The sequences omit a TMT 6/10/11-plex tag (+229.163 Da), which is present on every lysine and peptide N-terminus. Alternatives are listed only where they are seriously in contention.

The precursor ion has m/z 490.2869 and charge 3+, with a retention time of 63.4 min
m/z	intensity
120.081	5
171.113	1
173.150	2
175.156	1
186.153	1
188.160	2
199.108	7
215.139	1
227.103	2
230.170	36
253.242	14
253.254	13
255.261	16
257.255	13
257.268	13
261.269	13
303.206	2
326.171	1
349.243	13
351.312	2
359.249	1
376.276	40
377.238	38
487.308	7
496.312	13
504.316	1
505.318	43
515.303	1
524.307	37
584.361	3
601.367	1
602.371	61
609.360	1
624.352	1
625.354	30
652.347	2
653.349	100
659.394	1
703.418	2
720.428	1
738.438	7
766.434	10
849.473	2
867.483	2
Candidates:
#1 FFELTPEK 0.50
#2 FFEITPEK 0.50
The sequence fits with Ile and with Leu.
Neutral mass: 1467.839 Da
Fragment ions for the first candidate: 120.081 -> imm(F), 171.113 -> int(TP-CO), 199.108 -> int(TP), 215.139 -> int(LT), 227.103 -> int(PE), 230.170 -> tag ion, 349.243 -> a1, 359.249 -> y1-NH3, 376.276 -> y1, 377.238 -> b1, 487.308 -> y2-H2O, 496.312 -> a2, 505.318 -> y2, 524.307 -> b2, 584.361 -> y3-H2O, 602.371 -> y3, 625.354 -> a3, 653.349 -> b3, 703.418 -> y4, 738.438 -> a4, 766.434 -> b4, 849.473 -> b5-H2O, 867.483 -> b5

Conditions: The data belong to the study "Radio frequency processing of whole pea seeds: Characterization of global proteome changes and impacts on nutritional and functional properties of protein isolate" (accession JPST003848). This one is from Lathyrus oleraceus subsp. oleraceus. Digest: trypsin. Which instrument? Q Exactive.